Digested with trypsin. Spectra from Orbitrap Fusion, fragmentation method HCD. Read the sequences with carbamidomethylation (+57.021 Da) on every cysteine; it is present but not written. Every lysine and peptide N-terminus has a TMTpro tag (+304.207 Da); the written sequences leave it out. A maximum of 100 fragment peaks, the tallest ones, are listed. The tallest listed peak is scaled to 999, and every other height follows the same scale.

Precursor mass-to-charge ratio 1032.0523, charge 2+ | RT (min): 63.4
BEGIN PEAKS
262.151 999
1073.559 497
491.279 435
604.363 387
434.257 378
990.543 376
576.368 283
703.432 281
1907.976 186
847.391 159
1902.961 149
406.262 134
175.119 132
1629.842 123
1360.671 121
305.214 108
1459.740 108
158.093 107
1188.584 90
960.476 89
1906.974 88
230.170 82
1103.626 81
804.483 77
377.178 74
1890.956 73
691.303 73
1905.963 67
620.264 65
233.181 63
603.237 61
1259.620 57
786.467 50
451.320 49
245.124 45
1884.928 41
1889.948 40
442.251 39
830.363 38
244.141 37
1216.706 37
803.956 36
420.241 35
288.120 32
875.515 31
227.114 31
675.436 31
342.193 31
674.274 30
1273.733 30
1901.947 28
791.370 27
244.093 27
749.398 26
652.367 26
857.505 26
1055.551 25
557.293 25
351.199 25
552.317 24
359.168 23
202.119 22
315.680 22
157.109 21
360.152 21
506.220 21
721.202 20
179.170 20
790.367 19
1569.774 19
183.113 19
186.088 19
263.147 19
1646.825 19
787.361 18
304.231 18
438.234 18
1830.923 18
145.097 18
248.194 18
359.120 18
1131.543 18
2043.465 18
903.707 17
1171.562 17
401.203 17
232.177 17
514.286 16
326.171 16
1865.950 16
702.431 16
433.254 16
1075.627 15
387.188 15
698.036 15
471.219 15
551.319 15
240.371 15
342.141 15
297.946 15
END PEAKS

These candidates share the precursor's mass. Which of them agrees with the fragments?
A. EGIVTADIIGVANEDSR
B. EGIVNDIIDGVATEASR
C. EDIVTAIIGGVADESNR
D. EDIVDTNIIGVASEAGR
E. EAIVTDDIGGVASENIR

A; EGIVTADIIGVANEDSR.

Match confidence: 99%
Annotated peaks: y1-H2O at 157.11, y1-NH3 at 158.09, y1 at 175.12, internal AN at 186.09, internal NE at 244.09, y2-H2O at 244.14, y2-NH3 at 245.12, y2 at 262.15, internal TAD at 288.12, intact tag at 305.21, internal NED at 359.12, y3-H2O at 359.17, y3-NH3 at 360.15, y3 at 377.18, internal VTAD at 387.19, internal TADI at 401.20, a1 at 406.26, b1 at 434.26, b2 at 491.28, y4 at 506.22, a3 at 576.37, y5-NH3 at 603.24, b3 at 604.36, y5 at 620.26, y6-NH3 at 674.27, a4 at 675.44, y6 at 691.30, b4 at 703.43, b5-H2O at 786.47, y7 at 790.37, b5 at 804.48, y8-NH3 at 830.36, y8 at 847.39, b6-H2O at 857.51, b6 at 875.52, y9 at 960.48, b7 at 990.54, y10-H2O at 1055.55, y10 at 1073.56, a8 at 1075.63, b8 at 1103.63, y11-NH3 at 1171.56, y11 at 1188.58, b9 at 1216.71, y12 at 1259.62, b10 at 1273.73, y13 at 1360.67, y14 at 1459.74, y16 at 1629.84